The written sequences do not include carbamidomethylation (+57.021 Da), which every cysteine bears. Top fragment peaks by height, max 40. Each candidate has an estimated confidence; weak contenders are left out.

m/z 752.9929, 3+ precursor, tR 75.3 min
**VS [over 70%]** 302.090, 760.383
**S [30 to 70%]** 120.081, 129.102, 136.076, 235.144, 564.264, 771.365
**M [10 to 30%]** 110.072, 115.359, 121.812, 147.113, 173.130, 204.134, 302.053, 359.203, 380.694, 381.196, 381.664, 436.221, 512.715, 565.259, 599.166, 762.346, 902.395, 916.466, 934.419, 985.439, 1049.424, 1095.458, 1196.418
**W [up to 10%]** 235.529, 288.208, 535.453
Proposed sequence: HVYTNM[+15.9949]FDALM[+15.9949]DSTYSAMK - 90%
Molecular formula: C97H145N23O33S3
Monoisotopic mass: 2255.9537 Da
Precursor mass error: +1.4 ppm
Share of listed intensity explained: 34%
Bonds covered: 7 of 18
Precursor neutral mass: 2255.957 Da
Peak identities: 110.072 [H immonium], 120.081 [F immonium], 129.102 [y1-H2O], 136.076 [Y immonium], 147.113 [y1], 381.664 [b6^2], 436.221 [y4], 512.715 [b8^2], 902.395 [y8], 1049.424 [y9], 1095.458 [b9]

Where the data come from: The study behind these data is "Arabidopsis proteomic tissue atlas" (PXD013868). organism=Arabidopsis thaliana. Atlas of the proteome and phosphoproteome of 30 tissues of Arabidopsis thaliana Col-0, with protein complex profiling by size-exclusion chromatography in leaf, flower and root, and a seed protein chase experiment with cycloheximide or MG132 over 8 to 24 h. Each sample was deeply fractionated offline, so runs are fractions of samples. Conditions of this sample: strain: Columbia-0; genotype: wild type. Proteins were proteolysed with trypsin. Instrument: Q Exactive HF, HCD.